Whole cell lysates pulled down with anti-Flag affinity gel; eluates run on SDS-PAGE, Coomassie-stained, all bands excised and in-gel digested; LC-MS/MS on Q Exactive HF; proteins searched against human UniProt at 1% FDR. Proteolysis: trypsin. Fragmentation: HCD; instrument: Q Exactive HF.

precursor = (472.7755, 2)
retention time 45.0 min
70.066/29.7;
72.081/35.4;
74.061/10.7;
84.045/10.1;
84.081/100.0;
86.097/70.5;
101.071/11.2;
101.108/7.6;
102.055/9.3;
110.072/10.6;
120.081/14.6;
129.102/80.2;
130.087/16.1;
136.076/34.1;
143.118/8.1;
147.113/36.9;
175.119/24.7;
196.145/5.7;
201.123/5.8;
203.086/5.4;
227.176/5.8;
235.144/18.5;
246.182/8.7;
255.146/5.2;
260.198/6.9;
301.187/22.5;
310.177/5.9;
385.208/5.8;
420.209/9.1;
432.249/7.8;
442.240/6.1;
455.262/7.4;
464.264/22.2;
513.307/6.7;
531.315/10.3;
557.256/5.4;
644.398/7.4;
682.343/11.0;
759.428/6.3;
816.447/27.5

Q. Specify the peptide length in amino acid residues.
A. A total of 8 residues.

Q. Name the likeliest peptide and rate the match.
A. KGDIVD(cam)IK
Estimated probability: 90%
Other candidates: none close

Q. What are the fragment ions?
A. 72.081 [imm V] | 84.081 [imm K-NH3] | 86.097 [imm L/I] | 101.108 [a1] | 129.102 [y1-H2O] | 130.087 [y1-NH3] | 147.113 [y1] | 260.198 [y2] | 385.208 [internal IVD(cam)] | 432.249 [y3] | 464.264 [parent-NH3^2] | 513.307 [b5] | 531.315 [y4] | 644.398 [y5] | 759.428 [y6] | 816.447 [y7]

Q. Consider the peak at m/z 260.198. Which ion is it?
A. The peak at m/z 260.198 comes from y2, that is, the last 2 residues (IK), charge 1+.

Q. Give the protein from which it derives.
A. Large ribosomal subunit protein eL21 (RPL21, P46778), residues 36 to 43.

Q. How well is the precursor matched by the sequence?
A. Calculation gives m/z 472.7742, hence an error of +2.8 ppm.

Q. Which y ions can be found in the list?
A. y1, y2, y3, y4, y5, y6 and y7.